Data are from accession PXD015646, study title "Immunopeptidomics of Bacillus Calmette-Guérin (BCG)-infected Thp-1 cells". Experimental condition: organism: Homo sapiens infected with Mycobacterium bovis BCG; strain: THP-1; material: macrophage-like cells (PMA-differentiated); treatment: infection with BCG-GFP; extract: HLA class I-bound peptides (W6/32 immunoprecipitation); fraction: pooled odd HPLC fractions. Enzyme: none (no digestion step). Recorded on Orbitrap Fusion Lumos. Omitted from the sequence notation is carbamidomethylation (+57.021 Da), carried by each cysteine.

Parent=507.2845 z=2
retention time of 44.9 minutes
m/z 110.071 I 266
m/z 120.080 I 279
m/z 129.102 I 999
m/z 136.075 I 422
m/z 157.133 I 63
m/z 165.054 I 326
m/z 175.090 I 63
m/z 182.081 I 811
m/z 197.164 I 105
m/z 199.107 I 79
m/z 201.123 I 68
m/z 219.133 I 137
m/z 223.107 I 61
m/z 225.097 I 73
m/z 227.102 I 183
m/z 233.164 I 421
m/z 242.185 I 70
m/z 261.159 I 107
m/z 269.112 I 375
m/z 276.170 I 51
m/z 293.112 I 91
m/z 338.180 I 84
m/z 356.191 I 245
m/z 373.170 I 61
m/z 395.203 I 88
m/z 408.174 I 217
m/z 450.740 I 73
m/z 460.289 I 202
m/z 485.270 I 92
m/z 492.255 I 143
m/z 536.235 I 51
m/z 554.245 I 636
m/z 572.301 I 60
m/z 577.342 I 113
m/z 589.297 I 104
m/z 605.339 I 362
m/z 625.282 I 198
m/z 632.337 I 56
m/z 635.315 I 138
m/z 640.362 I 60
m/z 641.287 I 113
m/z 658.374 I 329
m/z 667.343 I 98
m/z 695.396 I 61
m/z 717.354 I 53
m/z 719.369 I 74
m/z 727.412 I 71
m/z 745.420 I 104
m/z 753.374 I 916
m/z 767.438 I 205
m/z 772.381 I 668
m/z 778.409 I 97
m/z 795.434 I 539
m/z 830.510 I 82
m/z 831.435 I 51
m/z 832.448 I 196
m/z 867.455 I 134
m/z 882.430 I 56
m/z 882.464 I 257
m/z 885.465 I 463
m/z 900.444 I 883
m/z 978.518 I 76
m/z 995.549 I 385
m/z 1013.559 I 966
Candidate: KLSDTLHSL
ID confidence: high
Other possibilities: none
Mods: none | Theoretical neutral mass: 1012.5553 Da | Mass error: -0.9 ppm | Share of listed intensity explained: 31% | Cleavages seen: 5 of 8 | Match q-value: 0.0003 | Source protein: Chromosome transmission fidelity protein 18 homolog (CHTF18, Q8WVB6) | Position in protein: 244-252 | Precursor neutral mass: 1012.554 Da
Peak labels: precursor at 1013.559, y7 at 772.381, b7 at 795.434, y8 at 885.465, b6 at 658.374, H immonium at 110.071, b8 at 882.464, y3 at 356.191, a7 at 767.438, y2 at 219.133, y8-18 at 867.455, y6-18 at 667.343, b7-17 at 778.409, y3-18 at 338.180, b2 at 242.185, y2-18 at 201.123, b6-18 at 640.362